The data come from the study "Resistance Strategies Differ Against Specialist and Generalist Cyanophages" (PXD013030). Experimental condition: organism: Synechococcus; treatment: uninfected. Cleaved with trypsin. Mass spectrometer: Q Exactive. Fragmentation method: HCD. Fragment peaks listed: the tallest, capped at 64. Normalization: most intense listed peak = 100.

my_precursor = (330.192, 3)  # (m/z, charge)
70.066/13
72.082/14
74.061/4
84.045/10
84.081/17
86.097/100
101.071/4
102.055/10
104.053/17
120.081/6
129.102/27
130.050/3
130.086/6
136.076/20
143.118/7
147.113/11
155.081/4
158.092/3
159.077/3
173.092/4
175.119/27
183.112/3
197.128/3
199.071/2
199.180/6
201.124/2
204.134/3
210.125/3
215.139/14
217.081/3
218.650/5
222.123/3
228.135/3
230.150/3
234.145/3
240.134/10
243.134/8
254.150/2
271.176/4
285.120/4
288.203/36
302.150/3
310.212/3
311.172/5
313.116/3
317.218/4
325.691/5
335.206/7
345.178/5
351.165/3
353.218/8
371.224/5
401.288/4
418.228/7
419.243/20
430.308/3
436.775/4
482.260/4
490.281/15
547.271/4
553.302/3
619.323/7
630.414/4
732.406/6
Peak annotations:
immonium E-H2O: 84.045
immonium K-NH3: 84.081
immonium L/I: 86.097
a_1+: 101.071
immonium E: 102.055
immonium M: 104.053
y_1-NH3+: 158.092
y_1+: 175.119
y_3++: 210.125
int LE-CO: 215.139
b_2-NH3+: 240.134
int LE: 243.134
y_2-NH3+: 271.176
y_2+: 288.203
b_3-NH3+: 353.218
y_3+: 419.243
b_4-NH3+: 482.260
y_4+: 490.281
b_5-NH3+: 553.302
y_5+: 619.323
y_6+: 732.406
Best hit: QKLEAMLR
P(correct): 0.99
Competing matches: none close
PTMs: none
Elemental formula: C42H77N13O12S
Monoisotopic mass: 987.5535 Da
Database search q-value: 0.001
Measured neutral mass: 987.554 Da
Order taken from the database: Q1-K2